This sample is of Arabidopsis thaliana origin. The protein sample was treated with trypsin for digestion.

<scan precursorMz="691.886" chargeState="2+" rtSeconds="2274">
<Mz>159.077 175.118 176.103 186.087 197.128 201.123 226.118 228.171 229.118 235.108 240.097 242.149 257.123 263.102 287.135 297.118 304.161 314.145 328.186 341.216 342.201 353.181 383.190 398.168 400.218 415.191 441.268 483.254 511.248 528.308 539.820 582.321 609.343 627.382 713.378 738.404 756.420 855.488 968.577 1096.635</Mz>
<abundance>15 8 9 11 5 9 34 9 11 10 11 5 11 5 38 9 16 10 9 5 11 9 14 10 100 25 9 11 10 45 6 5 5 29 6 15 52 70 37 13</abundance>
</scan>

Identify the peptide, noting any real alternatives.
TGQQLVEVKPQGV
Estimated probability: 0.99

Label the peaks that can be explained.
| m/z | ion |
|---|---|
| 159.077 | b2+ |
| 186.087 | GQ internal |
| 201.123 | VE-CO internal |
| 226.118 | PQ internal |
| 228.171 | VK internal |
| 229.118 | VE internal |
| 242.149 | QL internal |
| 257.123 | QQ internal |
| 287.135 | b3+ |
| 314.145 | GQQ internal |
| 328.186 | VEV internal |
| 341.216 | QLV internal |
| 342.201 | LVE internal |
| 383.190 | y4-NH3+ |
| 398.168 | b4-NH3+ |
| 400.218 | y4+ |
| 415.191 | b4+ |
| 441.268 | LVEV internal |
| 511.248 | b5-NH3+ |
| 528.308 | y5+ |
| 539.820 | y10-H2O++ |
| 609.343 | b6-H2O+ |
| 627.382 | y6+ |
| 738.404 | y7-H2O+ |
| 756.420 | y7+ |
| 855.488 | y8+ |
| 968.577 | y9+ |
| 1096.635 | y10+ |

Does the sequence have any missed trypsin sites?
No missed sites.

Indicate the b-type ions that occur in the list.
b2, b3 and b4.